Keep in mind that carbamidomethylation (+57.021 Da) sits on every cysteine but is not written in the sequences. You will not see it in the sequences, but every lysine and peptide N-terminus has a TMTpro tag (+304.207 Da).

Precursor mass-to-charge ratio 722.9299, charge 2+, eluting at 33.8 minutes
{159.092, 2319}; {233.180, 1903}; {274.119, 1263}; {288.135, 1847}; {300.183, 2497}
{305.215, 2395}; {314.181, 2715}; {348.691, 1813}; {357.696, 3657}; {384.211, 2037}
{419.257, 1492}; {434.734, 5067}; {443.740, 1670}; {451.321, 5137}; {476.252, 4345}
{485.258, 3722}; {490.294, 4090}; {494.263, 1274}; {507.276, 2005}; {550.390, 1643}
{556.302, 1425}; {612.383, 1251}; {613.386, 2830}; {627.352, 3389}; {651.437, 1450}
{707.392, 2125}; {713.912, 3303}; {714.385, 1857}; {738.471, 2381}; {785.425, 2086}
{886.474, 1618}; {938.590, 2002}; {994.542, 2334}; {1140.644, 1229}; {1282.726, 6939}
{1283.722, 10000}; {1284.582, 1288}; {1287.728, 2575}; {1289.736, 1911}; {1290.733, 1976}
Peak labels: 451.321 y1 +K, 550.390 y2 +V, 651.437 y3 +T, 738.471 y4 +S, 938.590 y6 +SL, 507.276 b2 +SD, 707.392 b4 +SL, 994.542 b7 +STV, 305.215 tag ion
Proposed peptide: SDSLSTVK
Estimated confidence: 99%
Mods: only the fixed ones
Chemical formula: C50[13C]14H111N11[15N]4O21
Error: +1.6 ppm
Bond coverage: 5 of 7
Source protein: Ankyrin-2 (Ank2, Q8C8R3)
Residues: 3188-3195
Measured neutral mass: 1443.845 Da

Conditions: Biological source: Mus musculus. The sample: extract: streptavidin-enriched biotinylated proteins; fraction: fraction 5. The proteins had been digested by trypsin. Peptides were fragmented with HCD.